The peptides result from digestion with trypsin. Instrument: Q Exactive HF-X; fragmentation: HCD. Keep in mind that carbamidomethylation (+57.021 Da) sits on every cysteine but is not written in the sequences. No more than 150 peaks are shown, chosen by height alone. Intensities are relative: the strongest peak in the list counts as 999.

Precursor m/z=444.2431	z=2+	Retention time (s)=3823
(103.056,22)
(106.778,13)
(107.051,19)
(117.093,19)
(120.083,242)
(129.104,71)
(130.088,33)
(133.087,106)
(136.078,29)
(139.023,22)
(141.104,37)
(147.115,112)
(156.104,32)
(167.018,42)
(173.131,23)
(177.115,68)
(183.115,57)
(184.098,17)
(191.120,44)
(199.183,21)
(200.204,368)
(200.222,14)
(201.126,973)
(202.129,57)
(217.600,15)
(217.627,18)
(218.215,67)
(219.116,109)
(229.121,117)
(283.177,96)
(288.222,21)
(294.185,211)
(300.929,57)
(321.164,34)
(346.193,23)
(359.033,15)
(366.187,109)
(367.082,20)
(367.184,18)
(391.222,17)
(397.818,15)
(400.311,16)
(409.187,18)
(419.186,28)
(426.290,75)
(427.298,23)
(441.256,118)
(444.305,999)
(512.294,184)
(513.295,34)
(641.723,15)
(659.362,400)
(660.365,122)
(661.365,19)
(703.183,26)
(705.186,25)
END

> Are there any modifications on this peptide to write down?
None to report.

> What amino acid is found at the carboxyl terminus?
Lysine, K.

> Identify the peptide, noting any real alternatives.
DLFAFFK
Confidence: very strong

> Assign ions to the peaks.
147.115 is y1, 294.185 is y2, 441.256 is y3, 512.294 is y4, 659.362 is y5, 229.121 is b2, 129.104 is y1-18, 130.088 is y1-17, 201.126 is a2, 191.120 is internal FA-28, 219.116 is internal FA, 366.187 is internal FAF, 120.083 is immonium F, 202.129 is a2 13C, 513.295 is y4 13C, 660.365 is y5 13C, 661.365 is y5 13C2

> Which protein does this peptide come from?
Replication protein RepB (BN424_pb0002, A0A1Z5AXF0, Carnobacterium maltaromaticum), residues 70 to 76.